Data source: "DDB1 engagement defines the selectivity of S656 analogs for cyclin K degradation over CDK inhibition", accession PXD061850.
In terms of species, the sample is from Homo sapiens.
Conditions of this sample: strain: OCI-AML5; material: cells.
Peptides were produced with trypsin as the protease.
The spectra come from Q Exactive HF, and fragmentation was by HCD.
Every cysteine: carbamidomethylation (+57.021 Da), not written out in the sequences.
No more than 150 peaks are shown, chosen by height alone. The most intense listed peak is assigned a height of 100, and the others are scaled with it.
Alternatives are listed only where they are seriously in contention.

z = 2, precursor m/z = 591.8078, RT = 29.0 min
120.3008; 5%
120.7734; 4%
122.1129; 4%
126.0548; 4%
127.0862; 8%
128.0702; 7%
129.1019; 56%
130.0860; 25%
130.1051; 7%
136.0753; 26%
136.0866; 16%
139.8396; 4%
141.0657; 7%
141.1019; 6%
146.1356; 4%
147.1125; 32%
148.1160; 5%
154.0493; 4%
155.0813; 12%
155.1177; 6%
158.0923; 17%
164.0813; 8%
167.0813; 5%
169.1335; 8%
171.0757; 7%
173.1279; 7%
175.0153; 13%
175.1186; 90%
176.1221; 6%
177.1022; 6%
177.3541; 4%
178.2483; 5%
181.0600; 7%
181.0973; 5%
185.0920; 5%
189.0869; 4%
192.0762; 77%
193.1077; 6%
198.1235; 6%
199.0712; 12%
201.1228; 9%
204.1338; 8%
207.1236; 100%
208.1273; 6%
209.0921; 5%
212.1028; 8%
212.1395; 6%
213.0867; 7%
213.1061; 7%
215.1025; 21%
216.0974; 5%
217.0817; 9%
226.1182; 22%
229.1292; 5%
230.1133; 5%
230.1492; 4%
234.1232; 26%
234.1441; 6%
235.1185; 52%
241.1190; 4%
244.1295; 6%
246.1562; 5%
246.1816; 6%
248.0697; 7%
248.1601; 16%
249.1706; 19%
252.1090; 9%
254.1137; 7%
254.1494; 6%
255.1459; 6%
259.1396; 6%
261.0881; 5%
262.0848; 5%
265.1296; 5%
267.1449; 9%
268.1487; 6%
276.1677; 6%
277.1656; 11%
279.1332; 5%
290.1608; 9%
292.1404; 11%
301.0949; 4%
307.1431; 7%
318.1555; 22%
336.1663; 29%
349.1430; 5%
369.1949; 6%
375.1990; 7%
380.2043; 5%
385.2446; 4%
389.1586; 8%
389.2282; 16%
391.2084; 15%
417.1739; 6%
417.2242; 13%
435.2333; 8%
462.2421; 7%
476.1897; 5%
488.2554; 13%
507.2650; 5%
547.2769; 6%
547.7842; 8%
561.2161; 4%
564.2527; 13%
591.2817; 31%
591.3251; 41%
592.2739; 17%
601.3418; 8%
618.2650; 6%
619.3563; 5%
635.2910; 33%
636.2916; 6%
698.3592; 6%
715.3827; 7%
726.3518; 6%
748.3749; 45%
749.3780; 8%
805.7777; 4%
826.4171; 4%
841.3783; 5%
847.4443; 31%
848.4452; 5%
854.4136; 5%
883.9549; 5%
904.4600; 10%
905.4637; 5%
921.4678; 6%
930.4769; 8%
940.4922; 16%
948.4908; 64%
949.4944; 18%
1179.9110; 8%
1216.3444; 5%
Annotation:
207.1236 → a2
175.1186 → y1
948.4908 → y9
235.1185 → b2
748.3749 → y7
635.2910 → y6
847.4443 → y8
336.1663 → b3
949.4944 → y9 iso1
158.0923 → y1-NH3
417.2242 → b4-H2O
564.2527 → y5
201.1228 → int(TV)
601.3418 → b6-H2O
749.3780 → y7 iso1
435.2333 → b4
389.1586 → y3-NH3
930.4769 → y9-H2O
212.1028 → int(AAS-H2O)
173.1279 → int(TV-CO)
248.0697 → int(SC)
176.1221 → y1 iso1
636.2916 → y6 iso1
208.1273 → a2 iso1
618.2650 → y6-NH3
848.4452 → y8 iso1
246.1562 → y2
229.1292 → y2-NH3
476.1897 → y4-NH3
619.3563 → b6
230.1133 → int(AAS)
385.2446 → int(TVLA)
Peptide call: (+26)-AHTVLAASCAR 90%
Modified residues: an acetaldehyde adduct on the N-terminus
Theoretical neutral mass: 1181.5975 Da
Precursor mass error: +3.0 ppm
Protein: Protein THEM6 (THEM6, Q8WUY1)
Measured neutral mass: 1181.601 Da
Stretches of unproven order: A1-H2, A7-C9